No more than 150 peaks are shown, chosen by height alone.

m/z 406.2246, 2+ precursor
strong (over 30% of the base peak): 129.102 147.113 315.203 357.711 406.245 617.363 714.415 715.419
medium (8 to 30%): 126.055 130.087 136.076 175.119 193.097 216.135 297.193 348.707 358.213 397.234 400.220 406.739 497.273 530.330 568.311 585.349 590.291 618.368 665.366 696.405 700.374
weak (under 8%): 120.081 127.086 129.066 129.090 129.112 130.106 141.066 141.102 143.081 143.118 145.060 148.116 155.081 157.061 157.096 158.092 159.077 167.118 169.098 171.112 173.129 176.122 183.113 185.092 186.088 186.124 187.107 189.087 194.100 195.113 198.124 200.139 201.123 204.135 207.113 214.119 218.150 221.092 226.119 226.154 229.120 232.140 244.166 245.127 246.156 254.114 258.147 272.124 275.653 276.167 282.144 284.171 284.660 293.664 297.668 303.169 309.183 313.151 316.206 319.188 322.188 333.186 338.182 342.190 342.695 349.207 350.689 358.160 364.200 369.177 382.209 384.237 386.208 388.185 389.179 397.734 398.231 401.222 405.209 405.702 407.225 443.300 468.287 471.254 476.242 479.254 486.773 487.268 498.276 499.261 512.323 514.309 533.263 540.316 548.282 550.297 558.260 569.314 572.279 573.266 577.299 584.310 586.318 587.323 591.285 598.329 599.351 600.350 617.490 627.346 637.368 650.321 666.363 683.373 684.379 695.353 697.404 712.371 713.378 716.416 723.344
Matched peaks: 147.11 (y(1)+ +K); 284.17 (y(2)+ +H); 499.26 (y(4)+ +NT); 598.33 (y(5)+ +V); 712.37 (y(6)+ +N); 214.12 (b(2)+ +VN); 129.10 (y(1)-H2O+); 130.09 (y(1)-NH3+); 186.12 (a(2)+); 130.11 (y(1)-H2O+ iso1); 148.12 (y(1)+ iso1); 713.38 (y(6)+ iso1)
Call: VNVNTHK, probability 50%
Precursor neutral mass: 810.435 Da

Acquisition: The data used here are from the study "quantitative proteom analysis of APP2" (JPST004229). The sample under study is from Arabidopsis thaliana. The digest was prepared with trypsin. Instrument = Orbitrap Exploris 480; fragmentation = HCD.